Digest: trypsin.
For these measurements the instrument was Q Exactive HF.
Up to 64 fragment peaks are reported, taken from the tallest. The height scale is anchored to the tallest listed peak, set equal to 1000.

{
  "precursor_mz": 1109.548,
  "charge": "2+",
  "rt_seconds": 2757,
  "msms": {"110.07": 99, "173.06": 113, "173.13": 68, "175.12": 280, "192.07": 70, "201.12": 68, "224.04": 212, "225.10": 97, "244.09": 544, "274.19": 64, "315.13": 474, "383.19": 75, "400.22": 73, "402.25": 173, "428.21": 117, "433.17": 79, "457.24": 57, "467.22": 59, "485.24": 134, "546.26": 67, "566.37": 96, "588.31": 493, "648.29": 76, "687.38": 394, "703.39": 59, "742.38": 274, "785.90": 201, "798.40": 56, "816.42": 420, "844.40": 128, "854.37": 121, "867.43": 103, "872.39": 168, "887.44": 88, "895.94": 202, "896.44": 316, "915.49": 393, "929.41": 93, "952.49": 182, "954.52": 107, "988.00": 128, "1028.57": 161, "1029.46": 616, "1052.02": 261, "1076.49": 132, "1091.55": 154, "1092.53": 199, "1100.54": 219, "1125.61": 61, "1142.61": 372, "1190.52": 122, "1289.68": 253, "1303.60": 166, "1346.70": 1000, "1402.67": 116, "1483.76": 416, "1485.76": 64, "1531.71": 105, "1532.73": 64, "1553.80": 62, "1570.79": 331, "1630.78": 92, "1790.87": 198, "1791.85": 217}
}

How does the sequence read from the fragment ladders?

For the precursor at m/z 1109.548 in charge state 2+, the neutral mass is 2217.081 Da.

With water plus a proton (19.018) as the starting point, the y ladder from the C-terminus reads:
y1 175.12: +156.10 = R
y2 274.19: +99.07 = V
y3 402.25: +128.06 = Q
y(n) 588.31: +186.06 = tentatively W, or A + D, or E + G, order unknown
y(n) 687.38: +99.07 = V
y(n) 816.42: +129.04 = E
y(n) 915.49: +99.07 = V
y(n) 1028.57: +113.08 = L/I
y(n) 1142.61: +114.04 = N
y(n) 1289.68: +147.07 = F
y(n) 1346.70: +57.02 = G
y(n) 1483.76: +137.06 = H
y(n) 1570.79: +87.03 = S
y(n) 1790.87: +220.08 = tentatively G + Y, order unknown
From the final y ion to the whole peptide (MH+): 427.22 = a stretch that the mass alone does not identify

b ladder, starting at 1.007 for a proton, read from the N-terminus:
b2 173.06: +172.05 = tentatively D + G, order unknown
b3 244.09: +71.03 = A
b4 315.13: +71.04 = A
b5 428.21: +113.08 = L/I
b6 485.24: +57.03 = G
b7 648.29: +163.05 = Y
b9 872.39: +224.10 = tentatively H + S, order unknown
b10 929.41: +57.02 = G
b11 1076.49: +147.08 = F
b12 1190.52: +114.03 = N
b13 1303.60: +113.08 = L/I
b14 1402.67: +99.07 = V
b15 1531.71: +129.04 = E
b16 1630.78: +99.07 = V

These steps get as far as <172.05>AALGYSHGFNLVEV<186.06>QVR, leaving the gaps open. L is written for L/I.

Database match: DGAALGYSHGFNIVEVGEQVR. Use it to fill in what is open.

DG weighs 172.048, for the gap of 172.05.
GE weighs 186.064, for the gap of 186.06.
Peptide mass: 2217.081 Da (calculated).

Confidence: very high, 99%
Assigned peaks: 175.12 -> y1; 274.19 -> y2; 402.25 -> y3; 588.31 -> y5; 687.38 -> y6; 816.42 -> y7; 915.49 -> y8; 1028.57 -> y9; 1142.61 -> y10; 1289.68 -> y11; 1346.70 -> y12; 1483.76 -> y13; 742.38 -> y13 2+; 1570.79 -> y14; 785.90 -> y14 2+; 867.43 -> y15 2+; 1790.87 -> y16; 895.94 -> y16 2+; 952.49 -> y17 2+; 988.00 -> y18 2+; 1052.02 -> y20 2+; 173.06 -> b2; 244.09 -> b3; 315.13 -> b4; 428.21 -> b5; 485.24 -> b6; 648.29 -> b7; 872.39 -> b9; 929.41 -> b10; 1076.49 -> b11; 1190.52 -> b12; 1303.60 -> b13; 1402.67 -> b14; 1531.71 -> b15; 1630.78 -> b16; 844.40 -> b17 2+; 798.40 -> y7-H2O; 887.44 -> y16-NH3 2+; 467.22 -> b6-H2O; 854.37 -> b9-H2O; 400.22 -> a5; 457.24 -> a6; 1100.54 -> prec-H2O 2+; 225.10 -> int(SH); 110.07 -> imm(H); 896.44 -> y16 2+ 13C